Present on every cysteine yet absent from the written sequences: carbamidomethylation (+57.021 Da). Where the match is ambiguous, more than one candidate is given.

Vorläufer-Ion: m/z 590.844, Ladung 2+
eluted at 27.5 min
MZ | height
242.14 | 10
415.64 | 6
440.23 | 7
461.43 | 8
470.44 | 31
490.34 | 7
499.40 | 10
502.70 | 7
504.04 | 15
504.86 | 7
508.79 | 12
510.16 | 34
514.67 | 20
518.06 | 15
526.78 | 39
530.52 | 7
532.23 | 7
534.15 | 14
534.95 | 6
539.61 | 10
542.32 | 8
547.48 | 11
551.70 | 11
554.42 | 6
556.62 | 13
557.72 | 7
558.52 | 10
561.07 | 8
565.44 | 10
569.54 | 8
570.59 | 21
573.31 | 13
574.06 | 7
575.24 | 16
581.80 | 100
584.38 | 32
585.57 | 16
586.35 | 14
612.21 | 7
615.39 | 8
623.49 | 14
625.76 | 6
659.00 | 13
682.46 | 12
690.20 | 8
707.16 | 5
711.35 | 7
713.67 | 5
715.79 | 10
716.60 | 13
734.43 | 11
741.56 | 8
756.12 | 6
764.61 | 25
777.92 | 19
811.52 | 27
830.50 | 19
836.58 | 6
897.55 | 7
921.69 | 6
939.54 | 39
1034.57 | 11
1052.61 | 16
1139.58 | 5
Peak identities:
mz,ion
440.23,y3
569.54,y4
682.46,y5
811.52,y6
939.54,y7
470.44,y7++
242.14,b2
499.40,b4
741.56,b6
897.55,b7
1034.57,b8
518.06,b8++
921.69,y7-H2O
581.80,precursor-H2O++
ID: LQKEIERHK (0.99)
Mods: none; Elemental formula: C51H89N17O15; Calculated mass: 1179.6724 Da; Intensity explained: 33%; Bond coverage: 7 of 8; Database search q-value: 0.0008; Organism: Pogona vitticeps

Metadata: Organism(s): Pogona vitticeps. Proteins were cut into peptides with trypsin. Data acquired on Orbitrap Fusion Lumos. Expect fragment mass errors of up to 0.5 m/z.